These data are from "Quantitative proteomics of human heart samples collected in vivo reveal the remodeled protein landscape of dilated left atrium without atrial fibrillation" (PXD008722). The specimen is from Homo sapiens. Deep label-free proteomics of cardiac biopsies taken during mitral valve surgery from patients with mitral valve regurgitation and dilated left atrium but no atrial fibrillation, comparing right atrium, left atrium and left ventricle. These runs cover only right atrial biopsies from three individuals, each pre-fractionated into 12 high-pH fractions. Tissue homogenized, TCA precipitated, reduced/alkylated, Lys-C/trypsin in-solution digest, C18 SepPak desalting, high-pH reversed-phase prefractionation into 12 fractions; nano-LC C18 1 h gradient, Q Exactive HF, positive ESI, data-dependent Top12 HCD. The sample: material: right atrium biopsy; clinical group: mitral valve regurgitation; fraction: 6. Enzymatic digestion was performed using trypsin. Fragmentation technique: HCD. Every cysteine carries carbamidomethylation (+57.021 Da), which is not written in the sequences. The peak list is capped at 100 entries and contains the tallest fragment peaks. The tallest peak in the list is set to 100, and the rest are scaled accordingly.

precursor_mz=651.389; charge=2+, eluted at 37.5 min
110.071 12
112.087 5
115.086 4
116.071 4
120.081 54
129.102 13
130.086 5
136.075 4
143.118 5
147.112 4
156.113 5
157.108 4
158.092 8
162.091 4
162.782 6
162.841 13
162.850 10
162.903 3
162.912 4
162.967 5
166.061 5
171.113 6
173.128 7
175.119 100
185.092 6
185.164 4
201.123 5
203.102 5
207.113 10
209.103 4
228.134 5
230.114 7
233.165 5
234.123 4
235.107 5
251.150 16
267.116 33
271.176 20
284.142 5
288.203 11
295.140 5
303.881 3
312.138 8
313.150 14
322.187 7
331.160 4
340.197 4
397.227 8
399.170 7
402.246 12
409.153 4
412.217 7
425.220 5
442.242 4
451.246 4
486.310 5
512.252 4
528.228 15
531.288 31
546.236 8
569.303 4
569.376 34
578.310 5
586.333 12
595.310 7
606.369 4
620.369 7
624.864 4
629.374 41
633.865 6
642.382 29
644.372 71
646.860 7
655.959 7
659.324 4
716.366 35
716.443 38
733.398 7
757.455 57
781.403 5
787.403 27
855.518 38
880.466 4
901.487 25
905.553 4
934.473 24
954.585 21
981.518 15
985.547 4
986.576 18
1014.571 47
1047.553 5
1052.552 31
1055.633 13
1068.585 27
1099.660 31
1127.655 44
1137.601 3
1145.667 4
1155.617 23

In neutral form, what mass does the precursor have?
Neutral mass = 2 × (m/z − 1.00728) = 1300.763 Da.

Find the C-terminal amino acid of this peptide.
R = arginine.

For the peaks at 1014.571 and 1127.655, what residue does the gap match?
Gap: 113.084 | Match: leucine or isoleucine (L/I) | Residue mass: 113.084

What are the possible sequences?
AGTTVRFPAIIR 99%

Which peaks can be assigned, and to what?
y1	175.12
y2	288.20
y5	569.38
y6	716.44
y8^2	486.31
b3	230.11
b4	331.16
b6	586.33
b7	733.40
b9	901.49
b9^2	451.25
b10	1014.57
b11	1127.66
y1-H2O	157.11
y1-NH3	158.09
y2-NH3	271.18
y7-NH3	855.52
y8-NH3	954.59
y9-NH3	1055.63
b4-H2O	313.15
b5-H2O	412.22
b6-NH3	569.30
b7-NH3	716.37
b9-H2O^2	442.24
a10	986.58
a11	1099.66
prec-H2O^2	642.38
internal TV-CO	173.13
internal TT-H2O	185.09
internal TV	201.12
internal TT	203.10
imm(R-NH3)	112.09
imm(F)	120.08
Looks chimeric with: LHATVMNTLFR [z=2] - b2 251.15, b3 322.19, y6 781.40, y7 880.47, b9 981.52, y9 1052.55